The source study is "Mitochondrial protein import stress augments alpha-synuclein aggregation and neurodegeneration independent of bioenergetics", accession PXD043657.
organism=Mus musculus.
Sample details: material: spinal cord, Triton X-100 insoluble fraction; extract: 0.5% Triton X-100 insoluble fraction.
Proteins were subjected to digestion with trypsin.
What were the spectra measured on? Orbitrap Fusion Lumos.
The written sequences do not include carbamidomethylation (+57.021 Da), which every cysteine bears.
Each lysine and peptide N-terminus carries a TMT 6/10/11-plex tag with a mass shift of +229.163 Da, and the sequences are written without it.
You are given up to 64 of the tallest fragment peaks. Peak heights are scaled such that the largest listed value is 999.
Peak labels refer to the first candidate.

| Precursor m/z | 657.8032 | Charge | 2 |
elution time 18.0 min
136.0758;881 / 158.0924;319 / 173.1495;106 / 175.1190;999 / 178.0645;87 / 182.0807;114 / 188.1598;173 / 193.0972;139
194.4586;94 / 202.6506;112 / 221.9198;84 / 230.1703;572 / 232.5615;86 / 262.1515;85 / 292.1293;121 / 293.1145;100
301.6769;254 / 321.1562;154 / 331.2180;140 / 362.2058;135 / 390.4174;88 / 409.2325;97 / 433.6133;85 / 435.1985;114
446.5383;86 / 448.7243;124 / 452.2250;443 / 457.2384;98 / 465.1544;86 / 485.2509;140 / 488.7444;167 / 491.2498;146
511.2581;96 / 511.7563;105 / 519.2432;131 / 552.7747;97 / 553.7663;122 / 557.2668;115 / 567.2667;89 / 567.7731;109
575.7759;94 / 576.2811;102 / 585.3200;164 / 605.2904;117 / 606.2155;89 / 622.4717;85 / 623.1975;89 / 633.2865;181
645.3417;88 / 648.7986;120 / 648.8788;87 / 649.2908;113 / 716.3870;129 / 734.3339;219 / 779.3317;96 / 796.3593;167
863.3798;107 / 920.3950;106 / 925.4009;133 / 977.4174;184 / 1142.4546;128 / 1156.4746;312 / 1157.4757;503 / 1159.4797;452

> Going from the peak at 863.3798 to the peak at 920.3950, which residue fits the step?
Measured gap 57.0152 versus residue mass 57.0215: a match to glycine (G).

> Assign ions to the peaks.
Y immonium 136.08
y1-17 158.09
y1 175.12
tag ion 230.17
y2-17 321.16
a1 362.21
y4-17 435.20
y4 452.23
a2 491.25
b2 519.24
a3 605.29
b3 633.29
prec-18^2+ 648.80
prec-17^2+ 649.29
b4 734.33
y7-17 779.33
y7 796.36
b5 863.38
b6 920.40
y8 925.40
b7 977.42

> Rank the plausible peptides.
CENTEGGYR
Confidence in the match: very high, 99%

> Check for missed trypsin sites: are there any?
No site was missed.

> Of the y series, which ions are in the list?
y1, y4, y7 and y8.

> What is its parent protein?
Protein disulfide isomerase Creld1 (Creld1, Q91XD7), residues 321 to 329.